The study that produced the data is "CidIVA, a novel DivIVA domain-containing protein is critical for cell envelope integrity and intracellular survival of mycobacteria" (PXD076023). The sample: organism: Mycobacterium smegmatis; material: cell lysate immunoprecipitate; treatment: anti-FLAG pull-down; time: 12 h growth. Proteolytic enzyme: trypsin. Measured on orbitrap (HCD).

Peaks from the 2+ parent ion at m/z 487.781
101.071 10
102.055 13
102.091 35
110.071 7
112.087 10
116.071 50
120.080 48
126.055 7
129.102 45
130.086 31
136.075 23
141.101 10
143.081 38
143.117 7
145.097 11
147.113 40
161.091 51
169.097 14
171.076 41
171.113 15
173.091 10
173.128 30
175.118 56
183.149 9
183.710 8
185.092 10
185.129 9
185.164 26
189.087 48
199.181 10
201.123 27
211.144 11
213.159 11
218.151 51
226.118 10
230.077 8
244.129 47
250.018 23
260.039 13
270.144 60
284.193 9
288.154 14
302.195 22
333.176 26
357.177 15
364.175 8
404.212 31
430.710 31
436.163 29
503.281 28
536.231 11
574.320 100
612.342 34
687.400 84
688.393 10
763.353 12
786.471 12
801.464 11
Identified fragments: 147.113 [y1 +K]; 218.151 [y2 +A]; 333.176 [y3 +D]; 404.212 [y4 +A]; 503.281 [y5 +V]; 574.320 [y6 +A]; 687.400 [y7 +I]; 786.471 [y8 +V]; 189.087 [b2 +ST]; 288.154 [b3 +V]; 129.102 [y1-H2O]; 130.086 [y1-NH3]; 201.123 [y2-NH3]; 171.076 [b2-H2O]; 270.144 [b3-H2O]; 161.091 [a2]; 143.117 [AV-CO internal]; 171.113 [AV internal]; 185.129 [IA internal]; 185.164 [VI-CO internal]; 213.159 [VI internal]; 357.177 [AVAD internal]
Peptide candidates:
* STVIAVADAK	0.99
Elemental formula: C42H75N11O15
Calculated mass: 973.5444 Da
Bond coverage: 8 of 9
Neutral mass: 973.547 Da